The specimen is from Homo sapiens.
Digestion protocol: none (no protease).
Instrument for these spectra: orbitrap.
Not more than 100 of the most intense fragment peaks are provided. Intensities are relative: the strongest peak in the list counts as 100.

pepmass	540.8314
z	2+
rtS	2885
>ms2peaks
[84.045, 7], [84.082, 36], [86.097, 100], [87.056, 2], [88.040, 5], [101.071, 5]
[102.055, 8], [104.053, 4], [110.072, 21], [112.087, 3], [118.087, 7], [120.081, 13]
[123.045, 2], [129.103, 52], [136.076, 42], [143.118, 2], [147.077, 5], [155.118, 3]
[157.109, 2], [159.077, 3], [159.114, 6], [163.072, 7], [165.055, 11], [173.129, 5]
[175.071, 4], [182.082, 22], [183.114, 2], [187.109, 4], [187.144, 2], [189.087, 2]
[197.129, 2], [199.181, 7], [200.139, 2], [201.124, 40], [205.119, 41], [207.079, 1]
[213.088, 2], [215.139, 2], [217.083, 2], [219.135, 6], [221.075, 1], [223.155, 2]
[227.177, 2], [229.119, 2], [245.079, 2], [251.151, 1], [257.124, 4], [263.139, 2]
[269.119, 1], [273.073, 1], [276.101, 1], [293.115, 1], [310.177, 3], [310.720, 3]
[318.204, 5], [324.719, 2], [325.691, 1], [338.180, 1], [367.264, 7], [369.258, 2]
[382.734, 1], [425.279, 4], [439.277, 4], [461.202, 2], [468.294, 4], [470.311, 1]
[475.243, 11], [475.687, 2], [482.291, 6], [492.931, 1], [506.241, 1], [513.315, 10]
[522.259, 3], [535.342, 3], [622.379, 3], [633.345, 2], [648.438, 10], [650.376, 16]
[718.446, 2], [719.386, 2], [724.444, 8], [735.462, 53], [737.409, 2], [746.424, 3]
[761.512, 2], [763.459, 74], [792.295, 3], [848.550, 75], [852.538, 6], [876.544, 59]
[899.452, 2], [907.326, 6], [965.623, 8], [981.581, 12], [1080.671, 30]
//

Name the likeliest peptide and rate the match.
{"DLKRHIISV": "99%"}

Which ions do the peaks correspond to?
immonium K-17 84.082
immonium L/I 86.097
a1 88.040
immonium H 110.072
immonium R-17 112.087
y1 118.087
y2-18 187.109
internal-II-28 199.181
a2 201.124
y2 205.119
internal-HI-28 223.155
internal-II 227.177
b2 229.119
internal-HI 251.151
y3 318.204
b5(2+) 325.691
b8(2+) 482.291
b4 513.315
a5 622.379
b5-17 633.345
b5 650.376
y6 724.444
a6 735.462
b6 763.459
a7 848.550
y7 852.538
b7 876.544
y8 965.623

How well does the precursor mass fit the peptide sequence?
By calculation the m/z is 540.8298, which means an error of +2.9 ppm.